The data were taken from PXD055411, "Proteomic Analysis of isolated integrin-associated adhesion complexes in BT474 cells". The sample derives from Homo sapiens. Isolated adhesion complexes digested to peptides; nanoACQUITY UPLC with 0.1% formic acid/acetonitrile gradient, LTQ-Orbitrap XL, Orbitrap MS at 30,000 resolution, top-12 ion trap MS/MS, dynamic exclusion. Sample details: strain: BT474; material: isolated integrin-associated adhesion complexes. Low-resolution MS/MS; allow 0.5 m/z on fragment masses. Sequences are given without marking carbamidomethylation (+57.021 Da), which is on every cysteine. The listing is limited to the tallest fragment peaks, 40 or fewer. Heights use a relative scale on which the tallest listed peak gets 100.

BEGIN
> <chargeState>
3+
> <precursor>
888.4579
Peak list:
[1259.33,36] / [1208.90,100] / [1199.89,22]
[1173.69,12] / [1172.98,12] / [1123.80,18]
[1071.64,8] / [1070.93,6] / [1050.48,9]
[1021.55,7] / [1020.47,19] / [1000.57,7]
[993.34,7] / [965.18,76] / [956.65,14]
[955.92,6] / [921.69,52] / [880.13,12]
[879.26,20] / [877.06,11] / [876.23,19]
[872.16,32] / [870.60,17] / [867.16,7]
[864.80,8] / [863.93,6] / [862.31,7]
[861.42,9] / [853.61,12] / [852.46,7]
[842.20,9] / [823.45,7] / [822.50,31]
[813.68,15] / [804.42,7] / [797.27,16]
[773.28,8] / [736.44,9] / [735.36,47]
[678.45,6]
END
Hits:
  TGPMK[+15.9949]EINLAPDSSSVVVSGLM[+15.9949]VATK (prob. 99%)
Chemical formula: C113H195N29O40S2; Monoisotopic mass: 2662.3558 Da; Cleavages seen: 11 of 25; Source protein: Fibronectin (FN1, P02751); Location: 1853-1878; Order not fixed by the main ion series: T1-L9, P11-V16, V18-S19
Peak annotations: 678.45 y6; 735.36 y7; 736.44 y7 isotope; 797.27 y16^2; 804.42 y8-H2O; 813.68 b16-H2O^2; 822.50 y8 or b16^2; 872.16 b17^2; 921.69 b18^2 or y9; 965.18 b19^2; 1000.57 b9; 1020.47 y10; 1021.55 y10 isotope; 1050.48 b21^2; 1071.64 b10; 1123.80 b22^2; 1172.98 b23^2; 1199.89 b24-H2O^2; 1208.90 b24^2; 1259.33 b25^2